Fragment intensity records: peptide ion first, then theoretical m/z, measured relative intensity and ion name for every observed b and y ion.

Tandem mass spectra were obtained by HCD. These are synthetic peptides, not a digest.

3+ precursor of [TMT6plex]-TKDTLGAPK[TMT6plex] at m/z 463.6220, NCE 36
#1 [473.328, 999] = y2
#2 [237.168, 370] = y2^2
#3 [601.387, 330] = y4
#4 [376.276, 310] = y1
#5 [574.340, 220] = b3
#6 [459.313, 130] = b2
#7 [675.387, 130] = b4
#8 [544.366, 60] = y3
#9 [845.493, 50] = b6
#10 [714.471, 40] = y5
#11 [287.674, 30] = b3^2
#12 [338.197, 30] = b4^2
#13 [788.472, 20] = b5
#14 [916.530, 20] = b7

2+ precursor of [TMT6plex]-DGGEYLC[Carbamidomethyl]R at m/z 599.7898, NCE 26
#1 [864.430, 999] = b6
#2 [588.283, 949] = b4
#3 [175.119, 939] = y1
#4 [345.197, 759] = b1
#5 [751.346, 759] = b5
#6 [854.383, 749] = y7
#7 [611.297, 729] = y4
#8 [1024.461, 480] = b7
#9 [459.240, 100] = b3
#10 [335.150, 90] = y2
#11 [448.234, 70] = y3
#12 [402.219, 60] = b2
#13 [797.361, 40] = y6

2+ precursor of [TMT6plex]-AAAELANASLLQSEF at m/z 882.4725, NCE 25
#1 [1254.725, 999] = b11
#2 [1141.641, 781] = b10
#3 [941.525, 687] = b8
#4 [1028.557, 624] = b9
#5 [756.445, 531] = b6
#6 [510.219, 406] = y4
#7 [870.488, 375] = b7
#8 [685.408, 343] = b5
#9 [623.304, 312] = y5
#10 [1382.784, 250] = b12
#11 [382.161, 219] = y3
#12 [572.324, 187] = b4
#13 [166.086, 94] = y1
#14 [295.129, 94] = y2
#15 [443.282, 62] = b3
#16 [736.388, 62] = y6
#17 [301.207, 31] = b1
#18 [372.244, 31] = b2
#19 [823.420, 31] = y7
#20 [894.457, 31] = y8
#21 [1469.816, 31] = b13

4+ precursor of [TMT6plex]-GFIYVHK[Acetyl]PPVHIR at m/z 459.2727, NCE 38
#1 [718.436, 999] = y6
#2 [434.260, 859] = b2
#3 [547.344, 839] = b3
#4 [425.262, 450] = y3
#5 [710.407, 440] = b4
#6 [558.824, 300] = b7^2
#7 [621.383, 290] = y5
#8 [175.119, 210] = y1
#9 [288.203, 210] = y2
#10 [359.722, 190] = y6^2
#11 [287.192, 150] = b1
#12 [809.476, 150] = b5
#13 [888.541, 130] = y7
#14 [524.330, 120] = y4
#15 [213.135, 110] = y3^2
#16 [311.195, 100] = y5^2
#17 [342.538, 90] = y8^3
#18 [473.771, 70] = b6^2
#19 [513.304, 50] = y8^2
#20 [946.535, 50] = b6
#21 [607.350, 40] = b8^2
#22 [444.774, 30] = y7^2

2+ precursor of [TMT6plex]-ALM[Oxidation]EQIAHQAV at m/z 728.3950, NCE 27
#1 [634.337, 999] = b9^2
#2 [669.856, 759] = b10^2
#3 [570.308, 380] = b8^2
#4 [1002.549, 220] = b7
#5 [454.241, 190] = y4
#6 [638.362, 90] = y6
#7 [931.512, 90] = b6
#8 [525.278, 80] = y5
#9 [317.182, 70] = y3
#10 [1139.608, 70] = b8
#11 [818.428, 60] = b5
#12 [118.086, 20] = y1
#13 [301.207, 20] = b1
#14 [414.291, 20] = b2
#15 [690.369, 20] = b4
#16 [766.421, 10] = y7

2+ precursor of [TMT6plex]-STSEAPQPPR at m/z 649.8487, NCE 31
#1 [930.473, 999] = b7
#2 [705.362, 549] = b5
#3 [634.325, 490] = b4
#4 [665.373, 470] = y6
#5 [982.495, 310] = y9
#6 [369.224, 230] = y3
#7 [881.448, 200] = y8
#8 [594.336, 190] = y5
#9 [317.202, 150] = b1
#10 [175.119, 140] = y1
#11 [418.250, 80] = b2
#12 [794.416, 70] = y7
#13 [802.414, 70] = b6
#14 [272.172, 50] = y2
#15 [505.282, 50] = b3

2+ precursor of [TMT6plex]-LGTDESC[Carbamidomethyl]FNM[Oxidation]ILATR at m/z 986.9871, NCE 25
#1 [616.350, 999] = b4
#2 [343.254, 799] = b1
#3 [1357.624, 490] = y11
#4 [745.393, 240] = b5
#5 [175.119, 220] = y1
#6 [1228.581, 170] = y10
#7 [347.204, 140] = y3
#8 [501.323, 110] = b3
#9 [400.276, 100] = b2
#10 [460.288, 100] = y4
#11 [276.167, 80] = y2
#12 [981.519, 80] = y8
#13 [992.456, 80] = b7
#14 [1139.524, 80] = b8
#15 [1626.771, 80] = b12
#16 [1513.686, 70] = b11
#17 [834.450, 60] = y7
#18 [1141.549, 60] = y9
#19 [1253.567, 60] = b9
#20 [1472.651, 60] = y12
#21 [573.372, 50] = y5
#22 [1400.602, 50] = b10
#23 [1573.698, 50] = y13
#24 [1798.855, 50] = b14
#25 [720.407, 40] = y6

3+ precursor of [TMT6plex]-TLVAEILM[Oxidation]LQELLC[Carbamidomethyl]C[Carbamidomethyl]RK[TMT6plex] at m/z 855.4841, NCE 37
#1 [743.450, 999] = b5
#2 [856.534, 772] = b6
#3 [444.302, 590] = b2
#4 [543.370, 500] = b3
#5 [331.218, 454] = b1
#6 [969.618, 363] = b7
#7 [539.807, 318] = y6^2
#8 [614.407, 318] = b4
#9 [376.276, 272] = y1
#10 [852.438, 182] = y4
#11 [724.899, 136] = y9^2
#12 [965.522, 136] = y5
#13 [1207.649, 136] = y7
#14 [668.357, 91] = y8^2
#15 [1078.606, 91] = y6
#16 [1335.707, 91] = y8
#17 [1448.792, 91] = y9
#18 [483.265, 45] = y5^2
#19 [1116.654, 45] = b8

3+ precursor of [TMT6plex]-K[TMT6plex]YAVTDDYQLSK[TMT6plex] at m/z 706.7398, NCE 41
#1 [626.353, 999] = b7^2
#2 [463.308, 929] = y2
#3 [411.268, 659] = b3^2
#4 [576.392, 519] = y3
#5 [376.276, 370] = y1
#6 [375.749, 360] = b2^2
#7 [568.839, 360] = b6^2
#8 [460.802, 240] = b4^2
#9 [587.428, 240] = b1
#10 [294.218, 220] = b1^2
#11 [821.529, 180] = b3
#12 [704.450, 170] = y4
#13 [1251.698, 150] = b7
#14 [750.491, 130] = b2
#15 [982.541, 120] = y6
#16 [867.514, 110] = y5
#17 [511.326, 100] = b5^2
#18 [707.885, 100] = b8^2
#19 [920.597, 90] = b4
#20 [1097.568, 90] = y7
#21 [771.914, 50] = b9^2
#22 [1136.672, 50] = b6
#23 [1198.615, 30] = y8
#24 [1021.645, 20] = b5
#25 [1297.684, 20] = y9
#26 [1414.762, 20] = b8
#27 [232.158, 10] = y2^2
#28 [1368.721, 10] = y10

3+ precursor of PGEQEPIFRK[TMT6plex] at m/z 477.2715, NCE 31
#1 [666.877, 999] = y9^2
#2 [445.295, 240] = y5^2
#3 [638.367, 220] = y8^2
#4 [573.845, 180] = y7^2
#5 [155.081, 100] = b2
#6 [509.816, 90] = y6^2
#7 [284.124, 60] = b3
#8 [376.276, 30] = y1
#9 [541.225, 30] = b5
#10 [412.183, 20] = b4
#11 [889.582, 20] = y5
#12 [340.226, 10] = y3^2